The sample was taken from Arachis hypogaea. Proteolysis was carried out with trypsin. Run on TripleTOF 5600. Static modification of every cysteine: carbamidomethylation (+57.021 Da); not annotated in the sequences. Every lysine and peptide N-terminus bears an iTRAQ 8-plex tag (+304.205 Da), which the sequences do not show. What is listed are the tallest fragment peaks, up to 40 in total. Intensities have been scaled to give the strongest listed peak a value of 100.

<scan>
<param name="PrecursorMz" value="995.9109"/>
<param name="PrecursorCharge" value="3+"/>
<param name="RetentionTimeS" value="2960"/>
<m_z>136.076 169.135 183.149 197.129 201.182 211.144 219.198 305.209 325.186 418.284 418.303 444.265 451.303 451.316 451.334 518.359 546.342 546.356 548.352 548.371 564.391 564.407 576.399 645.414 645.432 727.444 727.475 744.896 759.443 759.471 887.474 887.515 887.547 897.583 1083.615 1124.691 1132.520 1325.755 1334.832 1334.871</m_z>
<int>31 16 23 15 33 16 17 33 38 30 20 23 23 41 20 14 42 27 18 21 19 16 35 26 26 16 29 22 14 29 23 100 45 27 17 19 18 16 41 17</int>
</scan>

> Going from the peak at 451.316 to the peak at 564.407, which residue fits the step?
gap=113.091; residue=leucine or isoleucine (L/I); residue mass=113.084

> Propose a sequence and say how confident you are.
LQVNQPVAGNYYPINLGIYLK - 0.99

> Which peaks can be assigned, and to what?
451.316 [y1] | 564.407 [y2] | 727.475 [y3] | 897.583 [y5] | 1124.691 [y7] | 1334.832 [y9] | 418.303 [b1] | 546.356 [b2] | 645.432 [b3] | 759.471 [b4] | 887.515 [b5] | 1325.755 [b10] | 518.359 [a2] | 169.135 [PV-CO internal] | 183.149 [PI-CO internal] | 197.129 [PV internal] | 211.144 [PI internal] | 325.186 [QPV internal] | 136.076 [immonium Y]

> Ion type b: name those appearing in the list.
b1, b2, b3, b4, b5 and b10.